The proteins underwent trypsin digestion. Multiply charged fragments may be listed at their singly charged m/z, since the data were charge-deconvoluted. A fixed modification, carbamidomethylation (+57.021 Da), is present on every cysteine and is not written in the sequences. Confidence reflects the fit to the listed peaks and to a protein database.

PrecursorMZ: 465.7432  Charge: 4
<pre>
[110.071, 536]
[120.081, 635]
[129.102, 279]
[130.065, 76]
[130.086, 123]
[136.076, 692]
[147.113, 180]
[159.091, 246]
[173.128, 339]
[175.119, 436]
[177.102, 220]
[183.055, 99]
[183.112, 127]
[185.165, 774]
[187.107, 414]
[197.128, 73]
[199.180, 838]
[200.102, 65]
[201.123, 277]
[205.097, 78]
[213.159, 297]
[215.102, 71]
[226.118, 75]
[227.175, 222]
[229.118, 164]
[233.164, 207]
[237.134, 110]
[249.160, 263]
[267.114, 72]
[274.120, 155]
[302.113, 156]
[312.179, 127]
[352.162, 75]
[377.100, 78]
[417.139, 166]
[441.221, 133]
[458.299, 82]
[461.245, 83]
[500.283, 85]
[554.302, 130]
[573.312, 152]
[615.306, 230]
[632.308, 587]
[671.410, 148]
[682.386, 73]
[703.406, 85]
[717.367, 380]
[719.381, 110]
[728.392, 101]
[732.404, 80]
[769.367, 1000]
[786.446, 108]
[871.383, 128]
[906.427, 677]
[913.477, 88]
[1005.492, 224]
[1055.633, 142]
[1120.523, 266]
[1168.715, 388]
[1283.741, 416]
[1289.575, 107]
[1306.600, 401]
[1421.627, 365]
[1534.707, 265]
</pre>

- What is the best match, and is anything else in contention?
  VLILDWDVHHGNGTQR - 0.99

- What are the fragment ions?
  110.07 (imm(H)); 159.09 (imm(W)); 175.12 (y1); 185.17 (a2); 213.16 (b2); 352.16 (internal-DVH); 417.14 (internal-DWD); 461.25 (y4); 632.31 (y6); 769.37 (y7); 906.43 (y8); 1005.49 (y9); 1120.52 (y10); 1289.58 (y11-NH3); 1306.60 (y11); 1421.63 (y12); 1534.71 (y13)

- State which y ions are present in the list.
  y1, y4, y6, y7, y8, y9, y10, y11, y12 and y13.

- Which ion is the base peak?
  For m/z 769.367, the assignment is y7: the last 7 residues (HGNGTQR), charge 1+.